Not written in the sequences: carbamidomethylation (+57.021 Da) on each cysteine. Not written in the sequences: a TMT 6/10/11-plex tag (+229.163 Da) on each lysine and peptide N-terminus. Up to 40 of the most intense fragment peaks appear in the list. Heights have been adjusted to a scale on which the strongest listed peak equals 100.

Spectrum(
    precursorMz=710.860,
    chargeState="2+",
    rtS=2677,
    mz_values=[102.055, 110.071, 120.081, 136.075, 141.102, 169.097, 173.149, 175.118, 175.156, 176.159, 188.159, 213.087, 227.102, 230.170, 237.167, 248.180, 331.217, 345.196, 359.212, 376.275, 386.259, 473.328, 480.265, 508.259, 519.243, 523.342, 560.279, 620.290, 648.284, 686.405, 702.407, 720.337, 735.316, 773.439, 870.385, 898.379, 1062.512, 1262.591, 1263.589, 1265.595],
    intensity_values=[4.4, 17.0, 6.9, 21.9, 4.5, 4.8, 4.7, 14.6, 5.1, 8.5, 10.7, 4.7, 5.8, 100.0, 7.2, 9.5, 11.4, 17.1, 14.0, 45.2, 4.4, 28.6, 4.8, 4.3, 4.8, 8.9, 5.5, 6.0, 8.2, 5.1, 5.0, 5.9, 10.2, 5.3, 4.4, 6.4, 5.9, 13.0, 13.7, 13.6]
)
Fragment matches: {"102.055": "imm. E", "120.081": "imm. F", "136.075": "imm. Y", "230.170": "whole tag", "331.217": "a(1)", "359.212": "b(1)", "376.275": "y(1)", "519.243": "b(2)", "523.342": "y(2)", "620.290": "a(3)", "648.284": "b(3)", "686.405": "y(3)", "735.316": "b(4)", "773.439": "y(4)", "870.385": "a(5)", "898.379": "b(5)", "1062.512": "y(6)"}
Possible peptides:
* ECESYFK	almost certain
Mods: only the fixed ones
Monoisotopic mass: 1419.7110 Da
Explained intensity: 56%
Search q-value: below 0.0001
Protein: Granzyme B(G,H) (Gzmb, P04187)
Residues: 172-178
Taxon: Mus musculus
Neutral mass: 1419.705 Da

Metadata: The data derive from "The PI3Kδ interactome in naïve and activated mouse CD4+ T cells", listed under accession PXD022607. Material from Mus musculus was analysed. Recorded for this sample: material: CD4+ T cell blasts; extract: streptavidin affinity purification; mixed: p110δ-AviTag vs control pull-down, unstimulated vs TCR-stimulated. Proteins were subjected to digestion with trypsin. Mass spectrometer: Q Exactive Plus. Fragmentation method: HCD.